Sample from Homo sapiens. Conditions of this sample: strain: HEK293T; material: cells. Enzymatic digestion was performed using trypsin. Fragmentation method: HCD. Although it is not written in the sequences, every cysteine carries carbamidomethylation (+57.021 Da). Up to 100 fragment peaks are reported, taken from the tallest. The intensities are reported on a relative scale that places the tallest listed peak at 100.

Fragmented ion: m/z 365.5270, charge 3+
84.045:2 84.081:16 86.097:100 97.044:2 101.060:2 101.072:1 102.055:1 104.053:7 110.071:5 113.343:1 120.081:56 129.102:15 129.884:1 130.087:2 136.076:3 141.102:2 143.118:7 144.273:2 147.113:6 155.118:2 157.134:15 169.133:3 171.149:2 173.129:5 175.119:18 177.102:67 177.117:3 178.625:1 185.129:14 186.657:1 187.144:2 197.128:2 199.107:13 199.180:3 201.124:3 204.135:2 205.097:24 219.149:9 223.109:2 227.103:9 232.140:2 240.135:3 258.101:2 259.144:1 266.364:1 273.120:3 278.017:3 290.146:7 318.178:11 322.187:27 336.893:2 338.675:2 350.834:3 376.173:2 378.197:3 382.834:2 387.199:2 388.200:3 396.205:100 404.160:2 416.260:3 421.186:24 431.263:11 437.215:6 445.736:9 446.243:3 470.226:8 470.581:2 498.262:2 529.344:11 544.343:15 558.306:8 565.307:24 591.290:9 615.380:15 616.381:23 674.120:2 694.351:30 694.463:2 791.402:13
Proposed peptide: GFVPEKN(deam)FR, 0.99
PTMs: deamidation on N7
Error: +3.2 ppm
Neutral mass: 1093.559 Da
Order taken from the database: G1-F2
Interpreted peaks:
imm. E-H2O: 84.045
imm. K-NH3: 84.081
imm. E: 102.055
imm. F: 120.081
int(VP-CO): 169.133
y1: 175.119
a2: 177.102
int(VP): 197.128
int(PE-CO): 199.107
b2: 205.097
int(PE): 227.103
y2: 322.187
y5-H2O²⁺: 338.675
b7²⁺: 387.199
y6²⁺: 396.205
y3: 437.215
y7²⁺: 445.736
int(PEKN(deam)): 470.226
y4: 565.307
y5: 694.351
y6: 791.402